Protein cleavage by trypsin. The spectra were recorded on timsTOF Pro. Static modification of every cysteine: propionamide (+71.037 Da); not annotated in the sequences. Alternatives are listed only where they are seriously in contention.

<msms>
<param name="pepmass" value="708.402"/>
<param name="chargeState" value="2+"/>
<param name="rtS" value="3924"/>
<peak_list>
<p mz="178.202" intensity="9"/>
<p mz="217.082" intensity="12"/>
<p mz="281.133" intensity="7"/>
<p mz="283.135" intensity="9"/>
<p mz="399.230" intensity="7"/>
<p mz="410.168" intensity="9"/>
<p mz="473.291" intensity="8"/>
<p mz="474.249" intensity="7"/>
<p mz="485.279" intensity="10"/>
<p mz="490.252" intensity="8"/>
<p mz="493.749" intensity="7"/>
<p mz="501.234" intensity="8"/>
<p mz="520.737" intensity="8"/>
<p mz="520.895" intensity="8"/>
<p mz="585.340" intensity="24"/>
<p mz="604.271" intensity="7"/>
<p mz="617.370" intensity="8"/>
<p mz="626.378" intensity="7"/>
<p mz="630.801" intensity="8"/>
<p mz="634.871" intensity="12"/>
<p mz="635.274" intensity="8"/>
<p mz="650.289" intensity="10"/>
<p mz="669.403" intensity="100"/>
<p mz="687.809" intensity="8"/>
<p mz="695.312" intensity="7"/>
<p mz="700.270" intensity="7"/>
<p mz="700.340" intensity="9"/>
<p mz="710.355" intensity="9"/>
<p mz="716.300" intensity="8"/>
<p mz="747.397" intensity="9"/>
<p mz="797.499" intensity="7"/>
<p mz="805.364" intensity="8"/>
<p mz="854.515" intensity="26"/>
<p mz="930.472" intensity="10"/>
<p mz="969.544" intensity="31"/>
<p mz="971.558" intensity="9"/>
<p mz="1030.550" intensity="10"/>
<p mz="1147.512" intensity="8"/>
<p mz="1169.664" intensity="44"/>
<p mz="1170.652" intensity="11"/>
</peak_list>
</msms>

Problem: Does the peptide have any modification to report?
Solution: No reportable modification.

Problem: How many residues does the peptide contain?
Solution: 13 amino acid residues.

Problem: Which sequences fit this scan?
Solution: FVSLDGKPVAQVR 0.99

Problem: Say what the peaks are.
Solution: y4 = 473.291, y6 = 669.403, y7 = 797.499, y8 = 854.515, y9 = 969.544, y9(2+) = 485.279, y11 = 1169.664, y11(2+) = 585.340, y12(2+) = 634.871, b7 = 747.397

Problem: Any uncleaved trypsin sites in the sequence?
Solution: Missed cleavages: none.

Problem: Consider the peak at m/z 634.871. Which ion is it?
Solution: The ion y12(2+) gives the peak at m/z 634.871; it corresponds to the last 12 residues (VSLDGKPVAQVR), charge 2+.

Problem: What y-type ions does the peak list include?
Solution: y4, y6, y7, y8, y9, y11 and y12.

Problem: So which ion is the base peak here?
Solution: What appears at m/z 669.403 is y6, namely the last 6 residues (PVAQVR), charge 1+.